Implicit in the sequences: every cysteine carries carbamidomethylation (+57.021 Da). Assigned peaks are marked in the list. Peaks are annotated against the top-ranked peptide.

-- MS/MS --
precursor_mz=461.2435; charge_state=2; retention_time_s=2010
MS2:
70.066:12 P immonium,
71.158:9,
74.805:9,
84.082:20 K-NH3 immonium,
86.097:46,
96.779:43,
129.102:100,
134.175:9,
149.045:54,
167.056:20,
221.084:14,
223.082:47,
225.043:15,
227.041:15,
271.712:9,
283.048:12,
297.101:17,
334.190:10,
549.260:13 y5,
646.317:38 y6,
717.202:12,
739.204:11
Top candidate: KFPTSGER
Estimated probability: 90%
Other contenders: none in contention
Calculated mass: 920.4716 Da
Precursor error: +0.9 ppm
Share of listed intensity explained: 15%
Bond coverage: 2 of 7
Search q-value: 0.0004
From protein: Phosphoribosylformylglycinamidine synthase subunit PurL (purL, P12042)
Organism: Bacillus subtilis
Precursor neutral mass: 920.472 Da

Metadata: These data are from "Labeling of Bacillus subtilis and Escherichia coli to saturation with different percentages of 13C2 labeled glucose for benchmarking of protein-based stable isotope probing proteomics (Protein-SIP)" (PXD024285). Organisms in this study: Escherichia coli and Bacillus subtilis subsp. subtilis 6051-HGW. The protein sample was treated with trypsin for digestion. Mass spectrometer: Q Exactive Plus. Fragmentation method: HCD.